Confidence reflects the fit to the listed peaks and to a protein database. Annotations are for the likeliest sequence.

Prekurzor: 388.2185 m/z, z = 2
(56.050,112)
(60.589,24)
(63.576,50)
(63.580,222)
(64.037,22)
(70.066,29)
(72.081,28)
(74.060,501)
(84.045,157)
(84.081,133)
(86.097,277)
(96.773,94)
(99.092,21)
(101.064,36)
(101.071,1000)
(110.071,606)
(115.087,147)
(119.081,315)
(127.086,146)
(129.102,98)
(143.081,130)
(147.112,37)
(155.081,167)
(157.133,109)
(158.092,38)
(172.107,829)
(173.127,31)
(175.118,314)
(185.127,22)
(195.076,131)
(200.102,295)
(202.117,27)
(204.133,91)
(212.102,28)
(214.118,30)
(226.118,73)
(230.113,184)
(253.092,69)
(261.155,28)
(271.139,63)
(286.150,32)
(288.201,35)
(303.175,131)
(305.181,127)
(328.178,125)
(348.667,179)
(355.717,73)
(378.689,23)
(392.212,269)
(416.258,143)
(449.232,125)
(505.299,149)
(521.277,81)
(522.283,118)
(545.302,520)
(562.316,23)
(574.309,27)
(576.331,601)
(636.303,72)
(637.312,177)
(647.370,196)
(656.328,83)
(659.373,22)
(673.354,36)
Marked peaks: Imm-T 74.060, Imm-K-17 84.081, Imm-L/I 86.097, a1 101.071, y1-18 129.102, y1 147.112, a2 172.107, b2 200.102, y2 204.133, b3 271.139, y3 305.181, y4 392.212, y5 505.299, y6 576.331, y7 647.370
Putative peptide: (cam)-AAAISTGK
Probability: 0.85
Monoisotopic mass: 774.4236 Da
Mass error: -1.4 ppm
Share of listed intensity explained: 46%
Bonds covered: 7 of 7
Measured neutral mass: 774.422 Da
Order taken from the database: none

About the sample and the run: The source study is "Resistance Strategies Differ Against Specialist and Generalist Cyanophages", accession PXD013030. The sample: organism: Synechococcus; treatment: cyanophage infection. Digestion: trypsin. The peptide ions were fragmented by HCD; the mass spectrometer was Q Exactive.